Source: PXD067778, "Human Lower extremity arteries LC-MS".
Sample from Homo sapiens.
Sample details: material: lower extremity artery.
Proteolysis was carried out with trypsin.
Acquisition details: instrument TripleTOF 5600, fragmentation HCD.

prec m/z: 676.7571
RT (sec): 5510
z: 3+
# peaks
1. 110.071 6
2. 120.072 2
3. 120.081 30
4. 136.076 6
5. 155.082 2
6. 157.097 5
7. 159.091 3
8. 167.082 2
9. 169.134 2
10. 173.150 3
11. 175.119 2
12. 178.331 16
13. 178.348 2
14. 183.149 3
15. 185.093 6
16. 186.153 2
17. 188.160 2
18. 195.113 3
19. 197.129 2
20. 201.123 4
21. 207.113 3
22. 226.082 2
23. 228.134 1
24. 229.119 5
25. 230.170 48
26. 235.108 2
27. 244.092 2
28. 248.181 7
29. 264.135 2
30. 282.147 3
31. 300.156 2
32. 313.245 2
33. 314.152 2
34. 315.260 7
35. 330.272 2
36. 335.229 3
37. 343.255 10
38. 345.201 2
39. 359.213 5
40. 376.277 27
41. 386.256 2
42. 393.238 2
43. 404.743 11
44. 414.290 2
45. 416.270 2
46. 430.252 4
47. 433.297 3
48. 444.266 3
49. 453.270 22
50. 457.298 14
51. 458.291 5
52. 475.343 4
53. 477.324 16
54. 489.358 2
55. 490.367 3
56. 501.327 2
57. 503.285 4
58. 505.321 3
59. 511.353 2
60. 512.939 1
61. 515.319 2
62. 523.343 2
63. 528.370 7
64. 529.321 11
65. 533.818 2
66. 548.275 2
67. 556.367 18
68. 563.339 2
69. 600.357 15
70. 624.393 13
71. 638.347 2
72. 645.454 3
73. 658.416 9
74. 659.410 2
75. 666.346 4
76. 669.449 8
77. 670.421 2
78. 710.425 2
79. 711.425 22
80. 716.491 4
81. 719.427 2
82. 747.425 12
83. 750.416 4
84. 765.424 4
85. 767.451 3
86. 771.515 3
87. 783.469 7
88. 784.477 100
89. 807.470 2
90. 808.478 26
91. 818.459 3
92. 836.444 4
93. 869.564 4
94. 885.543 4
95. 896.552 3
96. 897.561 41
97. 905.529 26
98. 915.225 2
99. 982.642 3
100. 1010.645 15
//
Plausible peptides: {"(tmt)-INVLDLIIPPSFTK(tmt)": "firm"}
Mods: a TMT 6/10/11-plex tag on the N-terminus and a TMT 6/10/11-plex tag on K14
Chemical formula: C91[13C]8H164N18[15N]2O24
Theoretical neutral mass: 2027.2436 Da
Error: +2.9 ppm
Backbone bonds with an ion: 13 of 13
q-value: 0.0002
Source protein: Titin (TTN, Q8WZ42)
Species: Homo sapiens
Explained peaks: 120.081 Imm-F; 157.097 int. PS-CO; 167.082 int. PS-H2O; 185.093 int. PS; 195.113 int. PP; 201.123 int. LD-CO; 207.113 int. SF-CO; 229.119 int. LD; 230.170 tag ion; 235.108 int. SF; 264.135 int. PPS-H2O; 282.147 int. PPS; 315.260 a1; 343.255 b1; 376.277 y1; 404.743 y5++; 444.266 y6-H2O++; 453.270 y6++; 457.298 b2; 477.324 y2; 528.370 a3; 556.367 b3; 624.393 y3; 669.449 b4; 711.425 y4; 767.451 b5-NH3; 784.477 b5; 808.478 y5; 869.564 a6; 897.561 b6; 905.529 y6; 1010.645 b7